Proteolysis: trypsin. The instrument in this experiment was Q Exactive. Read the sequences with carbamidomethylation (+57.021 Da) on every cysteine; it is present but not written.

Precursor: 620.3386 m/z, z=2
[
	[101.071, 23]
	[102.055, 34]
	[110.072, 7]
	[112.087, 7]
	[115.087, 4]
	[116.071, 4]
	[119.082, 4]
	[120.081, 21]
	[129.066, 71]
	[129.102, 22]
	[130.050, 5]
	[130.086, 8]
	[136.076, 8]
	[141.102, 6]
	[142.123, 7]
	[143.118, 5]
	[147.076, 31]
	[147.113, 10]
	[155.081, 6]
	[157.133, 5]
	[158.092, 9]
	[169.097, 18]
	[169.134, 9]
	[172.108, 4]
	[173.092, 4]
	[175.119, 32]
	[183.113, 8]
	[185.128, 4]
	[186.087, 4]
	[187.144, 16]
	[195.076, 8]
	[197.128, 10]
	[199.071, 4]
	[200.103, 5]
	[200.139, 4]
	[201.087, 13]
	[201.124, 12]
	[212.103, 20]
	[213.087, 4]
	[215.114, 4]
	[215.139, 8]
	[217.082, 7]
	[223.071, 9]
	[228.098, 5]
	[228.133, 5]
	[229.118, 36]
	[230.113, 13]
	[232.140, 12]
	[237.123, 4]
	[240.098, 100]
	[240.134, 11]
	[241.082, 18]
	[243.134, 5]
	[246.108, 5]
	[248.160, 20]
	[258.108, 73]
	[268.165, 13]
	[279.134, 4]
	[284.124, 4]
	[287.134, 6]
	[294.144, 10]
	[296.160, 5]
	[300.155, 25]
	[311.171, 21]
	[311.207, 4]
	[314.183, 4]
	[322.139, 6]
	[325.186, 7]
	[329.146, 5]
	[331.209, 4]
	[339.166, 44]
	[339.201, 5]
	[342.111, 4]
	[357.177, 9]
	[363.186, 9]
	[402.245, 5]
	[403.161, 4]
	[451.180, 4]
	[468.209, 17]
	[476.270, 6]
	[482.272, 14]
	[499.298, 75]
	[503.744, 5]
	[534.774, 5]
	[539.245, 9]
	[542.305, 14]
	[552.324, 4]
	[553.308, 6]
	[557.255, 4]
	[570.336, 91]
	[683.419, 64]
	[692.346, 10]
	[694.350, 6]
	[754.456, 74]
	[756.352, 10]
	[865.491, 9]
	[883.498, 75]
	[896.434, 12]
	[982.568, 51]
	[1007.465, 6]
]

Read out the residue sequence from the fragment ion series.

Precursor record: m/z 620.3386 | charge 2+ | neutral mass 1238.663 Da.

y series (read from the C-terminus; start 19.018, water plus a proton):
y1 175.119: +156.101 = R
y2 232.140: +57.021 = G
y3 331.209: +99.069 = V
y4 402.245: +71.036 = A
y5 499.298: +97.053 = P
y6 570.336: +71.038 = A
y7 683.419: +113.083 = L/I
y8 754.456: +71.037 = A
y9 883.498: +129.042 = E
y10 982.568: +99.070 = V
MH+ exceeds the last y ion by 257.10, corresponding to a gap, perhaps A + W, or C(+57.02) + P, or E + Q

Beginning at a proton (1.007), read the b ions from the N-terminus:
b2 258.108: +257.101 = a gap, perhaps A + W, or C(+57.02) + P, or E + Q
b3 357.177: +99.069 = V
b5 557.255: +200.078 = a gap, perhaps A + E

Together the steps give <gap 257.101>VEALAPAVGR, with each open stretch written as its mass. Mass does not tell L from I, so L stands for either.

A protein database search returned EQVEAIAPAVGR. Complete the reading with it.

257.101 = EQ (calculated 257.101)
The whole peptide comes to 1238.662 Da, against 1238.663 measured.

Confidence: high
What each peak is:
240.098: b2-H2O
570.336: y6
499.298: y5
883.498: y9
754.456: y8
258.108: b2
683.419: y7
982.568: y10
339.166: b3-H2O
229.118: int VE
102.055: a1
175.119: y1
300.155: int VEA
101.071: Imm-Q
241.082: b2-NH3
169.097: int AP
468.209: b4-H2O
482.272: y5-NH3
268.165: int PAV
230.113: a2
201.087: int EA
201.124: int VE-CO
232.140: y2
240.134: int APA
357.177: b3
158.092: y1-NH3
539.245: b5-H2O
865.491: y9-H2O
112.087: Imm-R-NH3
325.186: int PAVG
553.308: y6-NH3
141.102: int AP-CO
157.133: int AI-CO
339.201: int APAV
228.133: int QV
402.245: y4
557.255: b5
331.209: y3
215.114: y2-NH3
173.092: int EA-CO
185.128: int AI
314.183: y3-NH3
200.139: int QV-CO